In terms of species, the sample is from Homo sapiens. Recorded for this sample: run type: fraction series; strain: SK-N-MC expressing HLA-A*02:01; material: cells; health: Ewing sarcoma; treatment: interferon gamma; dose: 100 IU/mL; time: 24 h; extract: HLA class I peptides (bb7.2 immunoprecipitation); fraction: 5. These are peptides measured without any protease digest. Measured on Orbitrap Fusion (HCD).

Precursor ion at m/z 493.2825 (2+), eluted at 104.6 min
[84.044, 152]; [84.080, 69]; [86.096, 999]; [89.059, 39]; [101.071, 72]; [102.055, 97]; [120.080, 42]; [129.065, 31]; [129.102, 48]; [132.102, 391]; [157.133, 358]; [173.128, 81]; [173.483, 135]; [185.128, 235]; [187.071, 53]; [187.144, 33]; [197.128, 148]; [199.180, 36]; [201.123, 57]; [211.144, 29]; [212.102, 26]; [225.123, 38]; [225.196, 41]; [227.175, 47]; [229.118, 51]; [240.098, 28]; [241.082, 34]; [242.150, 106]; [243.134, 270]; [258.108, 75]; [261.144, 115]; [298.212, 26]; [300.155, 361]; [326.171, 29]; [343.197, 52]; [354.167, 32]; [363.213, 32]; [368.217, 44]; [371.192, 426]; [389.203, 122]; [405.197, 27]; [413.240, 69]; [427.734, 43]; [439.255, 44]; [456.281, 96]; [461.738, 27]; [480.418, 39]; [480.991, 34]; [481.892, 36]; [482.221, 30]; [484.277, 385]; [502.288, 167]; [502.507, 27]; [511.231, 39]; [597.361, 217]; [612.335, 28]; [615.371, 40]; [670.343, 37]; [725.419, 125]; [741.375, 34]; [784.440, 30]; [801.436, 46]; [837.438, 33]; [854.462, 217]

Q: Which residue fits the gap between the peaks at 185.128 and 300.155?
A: Delta = 115.027; match: aspartate (D) (residue mass 115.027).

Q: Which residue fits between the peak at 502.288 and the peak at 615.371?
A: Gap: 113.083 | Match: leucine or isoleucine (L/I) | Residue mass: 113.084

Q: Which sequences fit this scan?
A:
#1 ALDALLQEI | 99%

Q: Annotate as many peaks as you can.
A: y_1 132.10 | y_2 261.14 | y_3 389.20 | y_4 502.29 | y_5 615.37 | y_7 801.44 | b_2 185.13 | b_3 300.16 | b_4 371.19 | b_5 484.28 | b_6 597.36 | b_7 725.42 | b_8 854.46 | y_2-H2O 243.13 | b_8-NH3 837.44 | a_2 157.13 | a_4 343.20 | a_5 456.28 | internal DA 187.07 | internal LL-CO 199.18 | internal LD-CO 201.12 | internal LL 227.18 | internal LD 229.12 | internal QE-H2O 240.10 | internal LQ 242.15 | internal QE 258.11 | internal ALL 298.21 | internal LDAL 413.24 | Imm-E-H2O 84.04 | Imm-L/I 86.10 | Imm-Q 101.07 | Imm-E 102.06

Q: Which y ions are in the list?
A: y1, y2, y3, y4, y5 and y7.

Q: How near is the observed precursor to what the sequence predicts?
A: Using the theoretical m/z of 493.2819, one obtains an error of +1.3 ppm.